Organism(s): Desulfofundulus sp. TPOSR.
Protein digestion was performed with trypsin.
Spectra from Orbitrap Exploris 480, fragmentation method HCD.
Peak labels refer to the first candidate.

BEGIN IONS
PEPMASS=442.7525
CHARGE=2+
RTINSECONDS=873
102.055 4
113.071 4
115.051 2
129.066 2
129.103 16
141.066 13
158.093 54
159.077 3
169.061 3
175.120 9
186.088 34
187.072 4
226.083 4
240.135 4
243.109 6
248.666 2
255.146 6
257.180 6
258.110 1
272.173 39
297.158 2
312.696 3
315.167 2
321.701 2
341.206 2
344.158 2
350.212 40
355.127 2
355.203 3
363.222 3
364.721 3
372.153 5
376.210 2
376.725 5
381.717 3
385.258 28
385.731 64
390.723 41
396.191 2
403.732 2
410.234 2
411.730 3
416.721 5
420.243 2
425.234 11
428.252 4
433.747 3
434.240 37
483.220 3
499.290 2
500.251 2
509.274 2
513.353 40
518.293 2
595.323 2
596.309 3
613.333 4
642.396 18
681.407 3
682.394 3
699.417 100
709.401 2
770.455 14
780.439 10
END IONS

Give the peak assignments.
  175.120 y1+
  272.173 y2+
  385.258 y3+
  513.353 y4+
  257.180 y4++
  642.396 y5+
  321.701 y5++
  699.417 y6+
  350.212 y6++
  770.455 y7+
  385.731 y7++
  186.088 b2+
  243.109 b3+
  372.153 b4+
  500.251 b5+
  613.333 b6+
  255.146 y2-NH3+
  248.666 y4-NH3++
  312.696 y5-H2O++
  681.407 y6-H2O+
  682.394 y6-NH3+
  341.206 y6-H2O++
  376.725 y7-H2O++
  169.061 b2-NH3+
  226.083 b3-NH3+
  355.127 b4-NH3+
  483.220 b5-NH3+
  595.323 b6-H2O+
  596.309 b6-NH3+
  158.093 a2+
  344.158 a4+
  433.747 parent-H2O++
  434.240 parent-NH3++
  129.066 int AG
  159.077 int GE-CO
  187.072 int GE
  258.110 int AGE
  297.158 int GEK-H2O
  315.167 int GEK
  428.252 int GEKI
  102.055 imm(E)

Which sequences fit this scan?
  NAGEKIPR	secure

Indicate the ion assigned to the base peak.
The signal at m/z 699.417 corresponds to y6+, namely the last 6 residues (GEKIPR), charge 1+.

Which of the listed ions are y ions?
y1, y2, y3, y4, y5, y6 and y7.

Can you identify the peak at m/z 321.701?
The signal at m/z 321.701 is annotated y5++: the last 5 residues (EKIPR), charge 2+.